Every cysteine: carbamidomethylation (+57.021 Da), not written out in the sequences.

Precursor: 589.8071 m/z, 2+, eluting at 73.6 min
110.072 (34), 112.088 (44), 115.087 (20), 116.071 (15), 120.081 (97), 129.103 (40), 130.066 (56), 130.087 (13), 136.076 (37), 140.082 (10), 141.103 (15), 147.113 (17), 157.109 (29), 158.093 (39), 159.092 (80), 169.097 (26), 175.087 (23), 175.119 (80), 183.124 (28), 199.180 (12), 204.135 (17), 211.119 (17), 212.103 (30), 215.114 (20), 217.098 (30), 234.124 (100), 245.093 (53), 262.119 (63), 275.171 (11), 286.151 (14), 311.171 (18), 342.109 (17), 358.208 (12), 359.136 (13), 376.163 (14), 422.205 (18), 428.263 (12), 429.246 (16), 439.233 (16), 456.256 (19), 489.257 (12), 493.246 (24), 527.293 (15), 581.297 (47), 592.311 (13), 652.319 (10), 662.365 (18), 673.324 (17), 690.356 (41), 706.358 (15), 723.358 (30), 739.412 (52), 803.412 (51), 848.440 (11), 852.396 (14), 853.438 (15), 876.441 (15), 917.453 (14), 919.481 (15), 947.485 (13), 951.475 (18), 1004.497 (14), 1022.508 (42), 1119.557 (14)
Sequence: RAVEAYWAGR
Conf.: almost certain, 99%
Modifications: none
Chemical formula: C53H79N17O14
Calculated monoisotopic mass: 1177.5992 Da
Precursor mass error: +0.3 ppm
Bond coverage: 9 of 9
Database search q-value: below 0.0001
Source protein: 5-methyltetrahydropteroyltriglutamate--homocysteine methyltransferase (metE, Q7WKM7)
Residues: 20-29
Observed mass: 1177.600 Da
Order taken from the database: none
Fragment ions:
175.119	y1
489.257	y4
652.319	y5
723.358	y6
852.396	y7
951.475	y8
1022.508	y9
456.256	b4
527.293	b5
690.356	b6
876.441	b7
947.485	b8
1004.497	b9
157.109	y1-H2O
158.093	y1-NH3
215.114	y2-NH3
286.151	y3-NH3
211.119	b2-NH3
439.233	b4-NH3
673.324	b6-NH3
428.263	a4
662.365	a6
848.440	a7
919.481	a8
581.297	p-NH3++
112.088	immonium R-NH3
136.076	immonium Y
159.092	immonium W
Likely co-fragmented peptide: NFNPNVAM(ox)AGK/2 at m/z 589.78, with y1 147.113, y2 204.135, b2 262.119, y3 275.171, b3 376.163, y4 422.205, y5 493.246, y6 592.311, y7 706.358, y8 803.412, y9 917.453

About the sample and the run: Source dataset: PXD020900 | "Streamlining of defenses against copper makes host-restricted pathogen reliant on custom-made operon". Organism(s): Bordetella bronchiseptica. Experimental condition: material: cells; medium: Stainer-Scholte medium. Peptides were produced with trypsin as the protease. Source instrument: Q Exactive.